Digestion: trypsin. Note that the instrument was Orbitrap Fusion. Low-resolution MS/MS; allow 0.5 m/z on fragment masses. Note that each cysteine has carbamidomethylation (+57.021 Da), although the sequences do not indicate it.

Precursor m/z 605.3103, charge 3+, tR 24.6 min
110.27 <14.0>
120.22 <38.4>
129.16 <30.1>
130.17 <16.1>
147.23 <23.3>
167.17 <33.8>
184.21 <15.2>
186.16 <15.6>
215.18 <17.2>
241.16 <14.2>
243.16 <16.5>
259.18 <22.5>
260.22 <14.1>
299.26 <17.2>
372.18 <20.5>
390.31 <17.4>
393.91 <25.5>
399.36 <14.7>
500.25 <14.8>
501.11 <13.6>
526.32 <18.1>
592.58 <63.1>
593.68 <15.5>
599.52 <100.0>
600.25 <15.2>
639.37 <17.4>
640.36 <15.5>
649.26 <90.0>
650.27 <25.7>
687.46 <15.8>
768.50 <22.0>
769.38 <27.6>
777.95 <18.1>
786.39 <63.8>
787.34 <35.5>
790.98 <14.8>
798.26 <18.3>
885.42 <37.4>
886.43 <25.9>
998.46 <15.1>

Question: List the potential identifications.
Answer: QMEELGQLVHPEYLK, near certain, 99%

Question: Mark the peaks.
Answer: {"imm H": 110.27, "y1-18": 129.16, "y1": 147.23, "y2-17 or b2-17": 243.16, "b3-17": 372.18, "y6^2": 393.91, "y8^2 or b4-18": 500.25, "y10^2": 592.58, "precursor-18^3": 599.52, "y5": 649.26, "y5 isotope": 650.27, "b12-18^2": 687.46, "b13^2 or y13^2": 777.95, "y6": 786.39, "y6 isotope": 787.34, "b7-18": 798.26, "y7": 885.42, "y7 isotope": 886.43, "y8": 998.46}

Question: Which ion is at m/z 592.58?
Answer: m/z 592.58 corresponds to y10^2, i.e. the last 10 residues (GQLVHPEYLK), charge 2+.

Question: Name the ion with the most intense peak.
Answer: You are looking at precursor-18^3 at m/z 599.52, which corresponds to the whole peptide after loss of water.